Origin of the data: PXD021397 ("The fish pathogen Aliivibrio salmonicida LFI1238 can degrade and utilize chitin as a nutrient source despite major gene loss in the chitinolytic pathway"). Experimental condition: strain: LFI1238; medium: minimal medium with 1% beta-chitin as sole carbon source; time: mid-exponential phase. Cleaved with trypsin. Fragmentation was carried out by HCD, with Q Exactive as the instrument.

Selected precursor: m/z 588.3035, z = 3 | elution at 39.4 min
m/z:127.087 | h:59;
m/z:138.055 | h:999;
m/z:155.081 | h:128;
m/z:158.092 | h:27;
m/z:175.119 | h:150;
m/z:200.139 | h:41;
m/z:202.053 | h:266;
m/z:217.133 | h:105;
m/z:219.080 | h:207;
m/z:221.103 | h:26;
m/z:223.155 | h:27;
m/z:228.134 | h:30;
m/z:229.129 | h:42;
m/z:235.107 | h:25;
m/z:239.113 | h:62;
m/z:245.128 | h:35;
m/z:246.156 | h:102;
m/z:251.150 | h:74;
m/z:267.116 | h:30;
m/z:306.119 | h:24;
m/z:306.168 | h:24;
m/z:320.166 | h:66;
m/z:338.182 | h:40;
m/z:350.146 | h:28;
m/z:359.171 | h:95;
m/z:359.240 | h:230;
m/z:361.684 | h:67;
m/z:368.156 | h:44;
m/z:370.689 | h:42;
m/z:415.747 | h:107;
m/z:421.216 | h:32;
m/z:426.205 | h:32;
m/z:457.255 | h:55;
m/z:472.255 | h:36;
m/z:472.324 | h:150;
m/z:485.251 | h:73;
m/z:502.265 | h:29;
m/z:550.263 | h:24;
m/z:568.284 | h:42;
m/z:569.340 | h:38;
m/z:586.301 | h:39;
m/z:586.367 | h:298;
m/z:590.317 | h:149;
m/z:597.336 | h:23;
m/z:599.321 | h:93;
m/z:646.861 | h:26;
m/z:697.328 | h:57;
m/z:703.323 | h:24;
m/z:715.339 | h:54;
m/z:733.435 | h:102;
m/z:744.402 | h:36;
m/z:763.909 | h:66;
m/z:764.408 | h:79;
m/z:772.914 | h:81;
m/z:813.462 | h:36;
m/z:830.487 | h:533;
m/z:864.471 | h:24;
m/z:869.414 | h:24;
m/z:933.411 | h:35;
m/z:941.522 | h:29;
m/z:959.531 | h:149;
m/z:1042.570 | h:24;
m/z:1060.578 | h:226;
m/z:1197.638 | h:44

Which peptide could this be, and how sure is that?
AM[Oxidation]FSLHTEPFNIIAR (prob. 99%)

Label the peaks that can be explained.
155.081 -> b2-CH4SO, 158.092 -> y1-NH3, 175.119 -> y1, 200.139 -> internal NI-CO, 217.133 -> internal PF-CO, 219.080 -> b2, 221.103 -> internal HT-H2O, 223.155 -> internal LH-CO, 228.134 -> internal NI, 229.129 -> y2-NH3, 235.107 -> internal FS, 239.113 -> internal HT, 245.128 -> internal PF, 246.156 -> y2, 251.150 -> internal LH, 338.182 -> internal SLH, 350.146 -> internal HTE-H2O, 359.171 -> internal PFN, 359.240 -> y3, 368.156 -> internal HTE, 415.747 -> y7++, 472.255 -> internal PFNI, 472.324 -> y4, 485.251 -> internal FSLH, 502.265 -> b5-CH4SO, 569.340 -> y5-NH3, 586.367 -> y5, 590.317 -> y10-H2O++, 599.321 -> y10++, 646.861 -> y11-H2O++, 703.323 -> b6, 733.435 -> y6, 763.909 -> y13-H2O++, 764.408 -> y13-H2O++ M+1, 772.914 -> y13++, 813.462 -> y7-NH3, 830.487 -> y7, 869.414 -> b8-CH4SO, 933.411 -> b8, 941.522 -> y8-H2O, 959.531 -> y8, 1042.570 -> y9-H2O, 1060.578 -> y9, 1197.638 -> y10

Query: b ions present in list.
b2, b6 and b8.